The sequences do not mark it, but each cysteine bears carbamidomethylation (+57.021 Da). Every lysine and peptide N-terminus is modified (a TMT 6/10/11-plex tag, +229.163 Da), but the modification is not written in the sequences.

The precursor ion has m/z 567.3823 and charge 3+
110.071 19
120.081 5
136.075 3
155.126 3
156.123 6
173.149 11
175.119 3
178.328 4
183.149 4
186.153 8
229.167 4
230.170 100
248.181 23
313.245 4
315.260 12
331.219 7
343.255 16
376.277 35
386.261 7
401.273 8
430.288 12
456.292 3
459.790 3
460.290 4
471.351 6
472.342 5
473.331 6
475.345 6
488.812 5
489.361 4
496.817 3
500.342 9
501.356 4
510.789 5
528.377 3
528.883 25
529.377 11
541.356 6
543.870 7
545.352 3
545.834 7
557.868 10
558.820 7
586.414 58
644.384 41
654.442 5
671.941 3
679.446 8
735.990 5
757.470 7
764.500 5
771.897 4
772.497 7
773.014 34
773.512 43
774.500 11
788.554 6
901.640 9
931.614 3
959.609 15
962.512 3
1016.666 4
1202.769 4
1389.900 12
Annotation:
| m/z | ion |
|---|---|
| 230.170 | cleaved tag |
| 315.260 | a1 |
| 343.255 | b1 |
| 376.277 | y1 |
| 430.288 | b2 |
| 471.351 | y2-H2O |
| 472.342 | y4++ |
| 489.361 | y2 |
| 528.883 | y5++ |
| 557.868 | b6++ |
| 586.414 | y3 |
| 644.384 | b4 |
| 679.446 | y8++ |
| 757.470 | b5 |
Ranked matches:
* LSVDLKPLK | 99%
PTMs: only the fixed ones
Precursor error: +2.0 ppm
Matched intensity: 47%
Backbone bonds with an ion: 7 of 8
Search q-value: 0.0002
Neutral mass: 1699.125 Da

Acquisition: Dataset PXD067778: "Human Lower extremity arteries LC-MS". Organism: Homo sapiens. Sample details: material: lower extremity artery. Proteolytic enzyme: trypsin. Fragmentation by HCD; spectra measured on TripleTOF 5600.